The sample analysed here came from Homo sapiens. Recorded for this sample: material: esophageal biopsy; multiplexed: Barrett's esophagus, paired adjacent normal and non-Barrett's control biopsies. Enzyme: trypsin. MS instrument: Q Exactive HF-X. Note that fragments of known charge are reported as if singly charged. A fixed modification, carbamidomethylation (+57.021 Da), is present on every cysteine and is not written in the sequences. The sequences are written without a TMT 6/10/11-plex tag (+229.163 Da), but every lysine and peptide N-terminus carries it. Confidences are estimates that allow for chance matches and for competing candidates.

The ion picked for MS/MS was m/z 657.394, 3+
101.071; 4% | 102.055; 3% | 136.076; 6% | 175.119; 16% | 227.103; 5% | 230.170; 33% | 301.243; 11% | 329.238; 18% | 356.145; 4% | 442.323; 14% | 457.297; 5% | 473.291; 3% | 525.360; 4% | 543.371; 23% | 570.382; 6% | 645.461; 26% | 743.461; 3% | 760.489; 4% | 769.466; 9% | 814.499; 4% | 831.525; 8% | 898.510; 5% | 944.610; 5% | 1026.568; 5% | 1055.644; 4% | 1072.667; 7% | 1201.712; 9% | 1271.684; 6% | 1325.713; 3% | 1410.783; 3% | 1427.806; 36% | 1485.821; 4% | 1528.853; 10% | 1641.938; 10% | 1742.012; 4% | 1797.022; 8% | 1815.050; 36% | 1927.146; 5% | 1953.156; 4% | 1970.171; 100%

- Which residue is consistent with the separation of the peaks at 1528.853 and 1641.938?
  That is a gap of 113.085, so it matches leucine or isoleucine (L/I) (residue mass 113.084).

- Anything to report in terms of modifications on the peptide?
  No, none to report.

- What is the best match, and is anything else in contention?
  VLTPEEQLADKLR, probability 99%

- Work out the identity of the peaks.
  175.12: y1, 645.46: y3, 760.49: y4, 831.53: y5, 944.61: y6, 1072.67: y7, 1201.71: y8, 1427.81: y10, 1528.85: y11, 1641.94: y12, 329.24: b1, 442.32: b2, 543.37: b3, 769.47: b5, 898.51: b6, 1026.57: b7, 1325.71: b10, 743.46: y4-NH3, 814.50: y5-NH3, 1055.64: y7-NH3, 1410.78: y10-NH3, 525.36: b3-H2O, 301.24: a1, 1970.17: prec, 227.10: internal-PE, 356.15: internal-PEE, 473.29: internal-DK, 101.07: Imm-Q, 102.06: Imm-E, 230.17: intact tag

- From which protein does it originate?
  Eukaryotic translation initiation factor 3 subunit J (EIF3J, O75822), residues 107 to 119.